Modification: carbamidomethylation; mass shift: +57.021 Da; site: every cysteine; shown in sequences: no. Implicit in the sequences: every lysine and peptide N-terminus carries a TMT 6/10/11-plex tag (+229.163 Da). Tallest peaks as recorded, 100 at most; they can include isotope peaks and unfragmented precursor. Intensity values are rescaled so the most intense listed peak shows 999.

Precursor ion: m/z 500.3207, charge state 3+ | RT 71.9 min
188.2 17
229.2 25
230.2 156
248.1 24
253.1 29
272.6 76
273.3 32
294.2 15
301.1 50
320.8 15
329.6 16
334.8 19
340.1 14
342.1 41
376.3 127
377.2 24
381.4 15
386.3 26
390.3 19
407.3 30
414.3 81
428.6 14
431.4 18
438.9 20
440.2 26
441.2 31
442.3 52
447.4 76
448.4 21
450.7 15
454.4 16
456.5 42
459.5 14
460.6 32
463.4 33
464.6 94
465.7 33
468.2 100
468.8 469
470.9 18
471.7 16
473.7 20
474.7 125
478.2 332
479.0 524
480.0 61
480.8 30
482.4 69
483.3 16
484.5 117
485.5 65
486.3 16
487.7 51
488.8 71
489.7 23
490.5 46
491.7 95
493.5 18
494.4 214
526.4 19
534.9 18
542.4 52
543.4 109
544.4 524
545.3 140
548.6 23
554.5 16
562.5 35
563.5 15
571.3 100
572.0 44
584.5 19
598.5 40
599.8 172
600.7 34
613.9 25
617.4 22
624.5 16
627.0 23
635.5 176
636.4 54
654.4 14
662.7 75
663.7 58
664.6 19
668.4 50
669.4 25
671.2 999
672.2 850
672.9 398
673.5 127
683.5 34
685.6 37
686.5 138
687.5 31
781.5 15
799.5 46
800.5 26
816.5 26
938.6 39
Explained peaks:
376.3,y1
447.4,y2
544.4,y3
407.3,y5²⁺
543.4,y8²⁺
599.8,y9²⁺
414.3,b2
542.4,b3
686.5,b5
799.5,b6
478.2,b7²⁺
562.5,b9²⁺
683.5,y4-NH3
273.3,a1
386.3,a2
494.4,prec-H2O³⁺
377.2,y1 isotope
448.4,y2 isotope
545.3,y3 isotope
687.5,b5 isotope
800.5,b6 isotope
Suggested sequence: AIQGSLRPAK
How sure: 99%
PTMs: only the fixed ones; Precursor mass error: +0.4 ppm; Matched intensity: 26%; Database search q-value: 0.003; Protein match: Angiomotin-like protein 2 (AMOTL2, Q9Y2J4); Protein positions: 657-666; Organism: Homo sapiens; Residues the ladder does not order: G4-S5

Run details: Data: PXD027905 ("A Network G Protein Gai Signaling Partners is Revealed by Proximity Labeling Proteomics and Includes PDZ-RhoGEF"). The sample comes from Homo sapiens. The protein sample was treated with trypsin for digestion. Fragmentation by CID; spectra measured on Orbitrap Fusion. Fragment tolerance: 0.5 m/z.